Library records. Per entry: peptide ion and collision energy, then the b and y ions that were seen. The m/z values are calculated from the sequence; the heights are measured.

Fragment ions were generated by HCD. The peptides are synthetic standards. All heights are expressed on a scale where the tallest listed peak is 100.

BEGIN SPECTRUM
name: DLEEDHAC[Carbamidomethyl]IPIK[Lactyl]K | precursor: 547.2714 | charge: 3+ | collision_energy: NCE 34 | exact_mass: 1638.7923
│ ProductMz │ height % │ annotation │
│ 557.366 │ 100.0 │ y4 │
│ 347.229 │ 85.5 │ y2 │
│ 229.118 │ 27.9 │ b2 │
│ 147.113 │ 21.7 │ y1 │
│ 279.186 │ 14.2 │ y4++ │
│ 460.313 │ 11.6 │ y3 │
│ 670.450 │ 8.8 │ y5 │
│ 810.326 │ 5.7 │ b7 │
│ 830.480 │ 3.0 │ y6 │
│ 739.289 │ 2.4 │ b6 │
│ 358.161 │ 1.9 │ b3 │
END SPECTRUM

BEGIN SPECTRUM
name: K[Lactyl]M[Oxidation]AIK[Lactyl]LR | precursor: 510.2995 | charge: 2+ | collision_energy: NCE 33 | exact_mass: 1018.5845
│ ProductMz │ height % │ annotation │
│ 672.440 │ 100.0 │ y5 │
│ 601.403 │ 23.9 │ y4 │
│ 488.319 │ 22.4 │ y3 │
│ 819.476 │ 17.2 │ y6 │
│ 175.119 │ 15.7 │ y1 │
│ 348.159 │ 11.1 │ b2 │
│ 419.196 │ 7.7 │ b3 │
│ 288.203 │ 7.7 │ y2 │
│ 532.280 │ 2.7 │ b4 │
│ 410.241 │ 1.0 │ y6++ │
│ 732.396 │ 0.9 │ b5 │
│ 301.205 │ 0.8 │ y4++ │
END SPECTRUM

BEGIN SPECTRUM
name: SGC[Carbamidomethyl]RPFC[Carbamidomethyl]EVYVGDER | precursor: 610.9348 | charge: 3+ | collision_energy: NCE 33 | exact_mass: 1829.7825
│ ProductMz │ height % │ annotation │
│ 738.342 │ 100.0 │ y6 │
│ 304.162 │ 94.3 │ y2 │
│ 994.387 │ 66.9 │ b8 │
│ 575.278 │ 66.4 │ y5 │
│ 476.210 │ 59.9 │ y4 │
│ 1093.455 │ 31.8 │ b9 │
│ 497.697 │ 27.0 │ b8++ │
│ 175.119 │ 25.3 │ y1 │
│ 705.314 │ 23.1 │ b6 │
│ 837.410 │ 21.1 │ y7 │
│ 461.193 │ 15.8 │ b4 │
│ 433.176 │ 14.7 │ b7++ │
│ 865.344 │ 11.4 │ b7 │
│ 1256.519 │ 10.0 │ b10 │
│ 547.231 │ 8.1 │ b9++ │
│ 145.061 │ 7.7 │ b2 │
│ 419.188 │ 5.6 │ y3 │
│ 843.872 │ 5.1 │ y13++ │
│ 558.245 │ 3.6 │ b5 │
│ 353.160 │ 3.6 │ b6++ │
│ 966.453 │ 3.6 │ y8 │
│ 763.856 │ 2.5 │ y12++ │
│ 1126.483 │ 2.3 │ y9 │
│ 305.091 │ 2.2 │ b3 │
│ 872.383 │ 2.1 │ y14++ │
│ 288.143 │ 2.1 │ y5++ │
│ 628.763 │ 1.2 │ b10++ │
│ 1370.604 │ 1.1 │ y11 │
│ 231.100 │ 0.8 │ b4++ │
END SPECTRUM

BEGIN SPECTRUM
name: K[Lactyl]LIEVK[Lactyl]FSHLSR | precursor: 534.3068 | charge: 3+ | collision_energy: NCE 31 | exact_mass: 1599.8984
│ ProductMz │ height % │ annotation │
│ 262.151 │ 100.0 │ y2 │
│ 746.394 │ 36.5 │ y6 │
│ 644.356 │ 32.3 │ y10++ │
│ 314.207 │ 24.7 │ b2 │
│ 175.119 │ 24.3 │ y1 │
│ 599.326 │ 23.5 │ y5 │
│ 473.759 │ 17.9 │ y7++ │
│ 523.293 │ 13.1 │ y8++ │
│ 946.510 │ 12.8 │ y7 │
│ 375.235 │ 11.1 │ y3 │
│ 512.294 │ 10.6 │ y4 │
│ 1045.579 │ 9.6 │ y8 │
│ 1174.621 │ 7.2 │ y9 │
│ 700.898 │ 6.7 │ y11++ │
│ 587.814 │ 5.3 │ y9++ │
│ 427.292 │ 4.5 │ b3 │
│ 373.701 │ 3.7 │ y6++ │
│ 556.334 │ 2.7 │ b4 │
│ 256.651 │ 2.4 │ y4++ │
│ 655.403 │ 1.0 │ b5 │
│ 855.519 │ 0.5 │ b6 │
│ 1287.706 │ 0.2 │ y10 │
│ 670.385 │ 0.2 │ b10++ │
END SPECTRUM

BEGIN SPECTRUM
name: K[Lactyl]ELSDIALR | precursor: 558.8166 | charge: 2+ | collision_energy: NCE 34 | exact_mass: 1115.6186
│ ProductMz │ height % │ annotation │
│ 787.467 │ 100.0 │ y7 │
│ 674.383 │ 48.4 │ y6 │
│ 916.510 │ 42.0 │ y8 │
│ 330.166 │ 33.1 │ b2 │
│ 472.324 │ 29.0 │ y4 │
│ 175.119 │ 16.1 │ y1 │
│ 443.250 │ 11.6 │ b3 │
│ 587.351 │ 10.7 │ y5 │
│ 359.240 │ 8.0 │ y3 │
│ 288.203 │ 4.1 │ y2 │
│ 530.282 │ 1.6 │ b4 │
│ 645.309 │ 1.0 │ b5 │
END SPECTRUM

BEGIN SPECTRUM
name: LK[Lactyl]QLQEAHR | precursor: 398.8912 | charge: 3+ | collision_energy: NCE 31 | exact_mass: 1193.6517
│ ProductMz │ height % │ annotation │
│ 512.258 │ 100.0 │ y4 │
│ 442.266 │ 90.7 │ b3 │
│ 383.215 │ 78.8 │ y3 │
│ 312.178 │ 75.2 │ y2 │
│ 175.119 │ 74.1 │ y1 │
│ 314.207 │ 72.9 │ b2 │
│ 541.291 │ 55.8 │ y8++ │
│ 640.316 │ 40.3 │ y5 │
│ 555.350 │ 30.6 │ b4 │
│ 753.400 │ 26.0 │ y6 │
│ 192.111 │ 25.6 │ y3++ │
│ 441.233 │ 14.1 │ y7++ │
│ 156.593 │ 13.2 │ y2++ │
│ 377.204 │ 10.2 │ y6++ │
│ 221.637 │ 4.9 │ b3++ │
│ 683.409 │ 4.8 │ b5 │
│ 881.459 │ 2.1 │ y7 │
│ 256.632 │ 1.8 │ y4++ │
│ 320.662 │ 1.7 │ y5++ │
│ 812.451 │ 1.7 │ b6 │
│ 883.488 │ 1.1 │ b7 │
│ 406.729 │ 0.7 │ b6++ │
END SPECTRUM

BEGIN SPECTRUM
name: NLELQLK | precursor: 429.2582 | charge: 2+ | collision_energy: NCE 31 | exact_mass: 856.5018
│ ProductMz │ height % │ annotation │
│ 630.382 │ 100.0 │ y5 │
│ 501.340 │ 55.5 │ y4 │
│ 260.197 │ 26.6 │ y2 │
│ 228.134 │ 25.0 │ b2 │
│ 147.113 │ 21.9 │ y1 │
│ 743.466 │ 12.3 │ y6 │
│ 388.255 │ 11.0 │ y3 │
│ 357.177 │ 10.2 │ b3 │
│ 372.237 │ 10.2 │ y6++ │
│ 470.261 │ 1.3 │ b4 │
│ 598.320 │ 0.8 │ b5 │
│ 315.695 │ 0.4 │ y5++ │
│ 711.404 │ 0.3 │ b6 │
│ 251.173 │ 0.2 │ y4++ │
END SPECTRUM

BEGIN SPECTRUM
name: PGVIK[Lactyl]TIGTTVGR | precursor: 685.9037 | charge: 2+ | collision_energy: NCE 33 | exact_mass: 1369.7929
│ ProductMz │ height % │ annotation │
│ 804.457 │ 100.0 │ y8 │
│ 1004.573 │ 91.2 │ y9 │
│ 254.150 │ 80.6 │ b3 │
│ 1117.658 │ 53.2 │ y10 │
│ 155.081 │ 45.0 │ b2 │
│ 590.326 │ 44.9 │ y6 │
│ 703.410 │ 34.3 │ y7 │
│ 367.234 │ 20.2 │ b4 │
│ 1273.747 │ 18.7 │ y12 │
│ 567.350 │ 14.4 │ b5 │
│ 175.119 │ 10.3 │ y1 │
│ 668.398 │ 7.5 │ b6 │
│ 232.140 │ 7.4 │ y2 │
│ 533.304 │ 6.9 │ y5 │
│ 1216.726 │ 6.1 │ y11 │
│ 432.257 │ 4.5 │ y4 │
│ 502.790 │ 3.4 │ y9++ │
│ 331.209 │ 2.6 │ y3 │
│ 559.332 │ 2.6 │ y10++ │
│ 781.482 │ 1.5 │ b7 │
END SPECTRUM

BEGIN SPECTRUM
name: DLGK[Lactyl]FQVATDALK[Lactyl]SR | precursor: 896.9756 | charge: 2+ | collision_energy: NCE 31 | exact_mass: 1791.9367
│ ProductMz │ height % │ annotation │
│ 175.119 │ 100.0 │ y1 │
│ 229.118 │ 98.9 │ b2 │
│ 862.463 │ 80.8 │ y7 │
│ 933.500 │ 80.3 │ y8 │
│ 1160.627 │ 66.4 │ y10 │
│ 1032.568 │ 65.7 │ y9 │
│ 462.267 │ 59.0 │ y3 │
│ 286.140 │ 55.0 │ b3 │
│ 262.151 │ 48.9 │ y2 │
│ 646.388 │ 45.1 │ y5 │
│ 1307.695 │ 42.4 │ y11 │
│ 633.324 │ 36.1 │ b5 │
│ 575.351 │ 32.2 │ y4 │
│ 486.256 │ 30.1 │ b4 │
│ 1147.563 │ 22.5 │ b10 │
│ 860.451 │ 20.6 │ b7 │
│ 931.488 │ 12.3 │ b8 │
│ 1564.833 │ 8.6 │ y13 │
│ 761.415 │ 7.5 │ y6 │
│ 1331.684 │ 6.9 │ b12 │
│ 467.254 │ 3.1 │ y8++ │
│ 654.351 │ 1.6 │ y11++ │
END SPECTRUM

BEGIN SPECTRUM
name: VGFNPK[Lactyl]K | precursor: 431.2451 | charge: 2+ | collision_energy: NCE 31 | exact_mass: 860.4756
│ ProductMz │ height % │ annotation │
│ 444.282 │ 100.0 │ y3 │
│ 762.414 │ 98.8 │ y6 │
│ 558.325 │ 33.1 │ y4 │
│ 157.097 │ 29.4 │ b2 │
│ 705.393 │ 19.1 │ y5 │
│ 147.113 │ 13.4 │ y1 │
│ 347.229 │ 7.2 │ y2 │
│ 353.200 │ 5.1 │ y5++ │
│ 304.166 │ 5.1 │ b3 │
│ 418.208 │ 3.9 │ b4 │
│ 279.666 │ 1.5 │ y4++ │
│ 515.261 │ 0.9 │ b5 │
│ 715.377 │ 0.1 │ b6 │
END SPECTRUM

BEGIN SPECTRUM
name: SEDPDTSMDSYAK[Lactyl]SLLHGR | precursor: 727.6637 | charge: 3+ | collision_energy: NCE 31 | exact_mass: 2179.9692
│ ProductMz │ height % │ annotation │
│ 369.199 │ 100.0 │ y3 │
│ 217.082 │ 99.7 │ b2 │
│ 925.441 │ 97.5 │ y16++ │
│ 682.399 │ 61.8 │ y6 │
│ 332.109 │ 56.4 │ b3 │
│ 482.283 │ 34.0 │ y4 │
│ 725.361 │ 30.8 │ y12++ │
│ 819.401 │ 27.5 │ y14++ │
│ 232.140 │ 27.3 │ y2 │
│ 602.328 │ 26.0 │ y10++ │
│ 659.841 │ 21.5 │ y11++ │
│ 953.553 │ 21.1 │ y8 │
│ 1116.616 │ 19.8 │ y9 │
│ 1318.675 │ 16.8 │ y11 │
│ 175.119 │ 16.1 │ y1 │
│ 1203.648 │ 15.0 │ y10 │
│ 876.915 │ 14.7 │ y15++ │
│ 882.516 │ 13.5 │ y7 │
│ 441.761 │ 13.2 │ y7++ │
│ 477.280 │ 12.0 │ y8++ │
│ 768.877 │ 9.0 │ y13++ │
│ 982.955 │ 8.3 │ y17++ │
│ 429.162 │ 7.9 │ b4 │
│ 595.367 │ 7.8 │ y5 │
│ 1003.936 │ 7.7 │ b18++ │
│ 645.236 │ 5.2 │ b6 │
│ 1536.748 │ 3.9 │ y13 │
│ 1449.715 │ 2.0 │ y12 │
│ 298.187 │ 0.9 │ y5++ │
END SPECTRUM